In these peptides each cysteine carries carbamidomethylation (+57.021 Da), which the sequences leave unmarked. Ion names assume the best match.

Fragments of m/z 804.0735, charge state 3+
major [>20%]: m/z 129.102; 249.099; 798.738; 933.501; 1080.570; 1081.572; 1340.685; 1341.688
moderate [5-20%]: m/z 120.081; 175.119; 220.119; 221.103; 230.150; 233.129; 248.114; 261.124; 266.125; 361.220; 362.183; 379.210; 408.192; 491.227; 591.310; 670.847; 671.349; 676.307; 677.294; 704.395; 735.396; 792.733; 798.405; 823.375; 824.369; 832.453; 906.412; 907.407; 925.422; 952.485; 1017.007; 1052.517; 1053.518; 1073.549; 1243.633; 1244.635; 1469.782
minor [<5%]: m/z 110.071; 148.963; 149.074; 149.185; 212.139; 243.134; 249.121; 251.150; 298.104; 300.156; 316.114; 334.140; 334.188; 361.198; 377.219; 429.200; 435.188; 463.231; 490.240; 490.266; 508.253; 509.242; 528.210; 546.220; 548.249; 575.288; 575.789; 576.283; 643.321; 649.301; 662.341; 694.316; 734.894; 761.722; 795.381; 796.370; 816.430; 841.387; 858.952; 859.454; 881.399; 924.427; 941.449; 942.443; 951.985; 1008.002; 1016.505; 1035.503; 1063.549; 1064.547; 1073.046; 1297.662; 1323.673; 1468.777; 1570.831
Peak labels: 110.07 (immonium H); 120.08 (immonium F); 175.12 (y1); 212.14 (internal TK-18); 230.15 (internal TK); 233.13 (internal PY-28); 243.13 (internal LE); 248.11 (b2-18); 249.10 (b2-17); 251.15 (internal HL); 261.12 (internal PY); 266.13 (b2); 298.10 (internal EGE-18); 300.16 (internal LEG); 316.11 (internal EGE); 334.14 (internal GEF); 361.20 (b3-18); 361.22 (y3); 362.18 (b3-17); 377.22 (internal FTK); 379.21 (b3); 408.19 (internal PYF); 429.20 (internal LEGE); 435.19 (internal GEFT); 490.24 (b4-18); 490.27 (y4); 491.23 (b4-17); 508.25 (b4); 509.24 (internal PYFT); 548.25 (b5-17); 575.29 (b10-18(2+)); 575.79 (b10-18(2+) M+1); 591.31 (y5); 670.85 (y11(2+)); 676.31 (b6-18); 677.29 (b6-17); 694.32 (b6); 704.40 (y6); 734.89 (y12(2+)); 798.41 (p-17(3+)); 798.74 (p-17(3+) M+1); 823.38 (b7-18); 832.45 (y7); 841.39 (b7); 858.95 (y14(2+)); 859.45 (y14(2+) M+1); 924.43 (b8-18); 933.50 (y8); 951.99 (y16(2+)); 1008.00 (y17-17(2+)); 1016.51 (y17(2+)); 1052.52 (b9-18); 1063.55 (y9-17); 1073.05 (y18(2+)); 1080.57 (y9); 1081.57 (y9 M+1); 1243.63 (y10); 1244.64 (y10 M+1); 1340.69 (y11); 1468.78 (y12)
Proposed sequence: QHLEGEFTKPYFTQLTESVR, very strong, 99%
PTMs: none
Precursor mass error: +0.9 ppm
Matched intensity: 63%
Cleavages seen: 16 of 19
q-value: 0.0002
Taxon: Prevotella intermedia
Observed mass: 2409.199 Da

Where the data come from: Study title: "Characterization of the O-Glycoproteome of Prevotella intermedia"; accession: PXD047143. Species: Prevotella intermedia ATCC 25611 = DSM 20706. Experimental condition: strain: ATCC 25611. Enzyme used for proteolysis: trypsin. Tandem mass spectra were obtained on Orbitrap Fusion Lumos by means of HCD fragmentation.